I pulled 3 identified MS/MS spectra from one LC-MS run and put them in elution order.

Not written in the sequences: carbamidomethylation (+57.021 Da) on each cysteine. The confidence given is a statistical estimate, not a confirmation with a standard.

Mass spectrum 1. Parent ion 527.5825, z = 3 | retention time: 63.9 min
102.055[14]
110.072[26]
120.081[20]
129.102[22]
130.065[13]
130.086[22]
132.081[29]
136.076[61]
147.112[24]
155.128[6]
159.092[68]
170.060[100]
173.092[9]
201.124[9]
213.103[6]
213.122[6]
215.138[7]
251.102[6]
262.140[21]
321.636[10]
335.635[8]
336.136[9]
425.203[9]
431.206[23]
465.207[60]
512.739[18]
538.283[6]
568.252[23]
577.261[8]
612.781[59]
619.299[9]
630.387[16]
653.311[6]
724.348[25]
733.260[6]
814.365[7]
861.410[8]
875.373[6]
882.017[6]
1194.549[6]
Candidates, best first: {"(+42.01)-KWAEYHADIYDK": "fairly high"}
Marked peaks: 102.06 = imm(E), 110.07 = imm(H), 129.10 = y1-H2O, 130.09 = y1-NH3, 136.08 = imm(Y), 147.11 = y1, 159.09 = imm(W), 213.10 = y3(2+), 262.14 = y2, 425.20 = y3, 431.21 = y7(2+), 512.74 = y8(2+), 538.28 = y4, 568.25 = y9-H2O(2+), 577.26 = y9(2+), 612.78 = y10(2+), 653.31 = y5, 724.35 = y6, 861.41 = y7

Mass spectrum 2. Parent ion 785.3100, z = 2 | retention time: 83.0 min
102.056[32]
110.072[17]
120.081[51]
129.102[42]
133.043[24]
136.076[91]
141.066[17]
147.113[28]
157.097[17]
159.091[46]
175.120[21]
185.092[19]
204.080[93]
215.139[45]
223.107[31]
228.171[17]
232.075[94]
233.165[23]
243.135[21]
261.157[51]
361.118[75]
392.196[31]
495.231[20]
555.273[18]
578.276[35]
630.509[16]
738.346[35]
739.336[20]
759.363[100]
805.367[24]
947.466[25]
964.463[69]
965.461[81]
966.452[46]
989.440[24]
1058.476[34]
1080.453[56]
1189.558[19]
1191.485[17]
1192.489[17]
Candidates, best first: {"CAEQ(+0.98)DGSGWWMNK": "fairly high", "CAEQDGSGWWMNK as its M+1 isotope": "very low"}
Marked peaks, taking the likeliest candidate: 102.06 = imm(E), 129.10 = y1-H2O, 133.04 = a1, 147.11 = y1, 159.09 = imm(W), 204.08 = a2, 232.08 = b2, 261.16 = y2, 361.12 = b3, 392.20 = y3, 578.28 = y4, 1080.45 = y9, 1191.49 = y10-H2O, 1192.49 = y10-H2O iso1

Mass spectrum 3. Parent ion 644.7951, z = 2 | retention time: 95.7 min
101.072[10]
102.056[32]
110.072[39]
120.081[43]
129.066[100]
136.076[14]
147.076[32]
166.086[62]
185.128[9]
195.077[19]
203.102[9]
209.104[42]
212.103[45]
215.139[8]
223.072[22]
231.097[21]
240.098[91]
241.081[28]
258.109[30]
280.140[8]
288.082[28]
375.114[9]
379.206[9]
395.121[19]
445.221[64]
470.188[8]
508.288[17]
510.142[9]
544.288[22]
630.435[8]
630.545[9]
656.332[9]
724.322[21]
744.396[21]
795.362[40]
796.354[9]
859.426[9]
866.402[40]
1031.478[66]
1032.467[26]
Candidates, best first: {"EQN(+0.98)GDSLVHAAF": "high"}
Marked peaks: 101.07 = imm(Q), 102.06 = a1, 110.07 = imm(H), 120.08 = imm(F), 166.09 = y1, 209.10 = int(HA), 240.10 = b2-H2O, 241.08 = b2-NH3, 258.11 = b2, 280.14 = int(HAA), 288.08 = int(N(+0.98)GD), 375.11 = int(N(+0.98)GDS), 379.21 = int(VHAA), 445.22 = y4, 544.29 = y5, 744.40 = y7, 859.43 = y8, 1031.48 = y10

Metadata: The origin of the sample is Homo sapiens. Recorded for this sample: material: formalin-fixed paraffin-embedded tumor tissue; clinical group: diffuse large B-cell lymphoma; mixed: patient tumor and super-SILAC cell line standard; extract: tryptic peptides, strong anion exchange fractionation. Fragmented by HCD.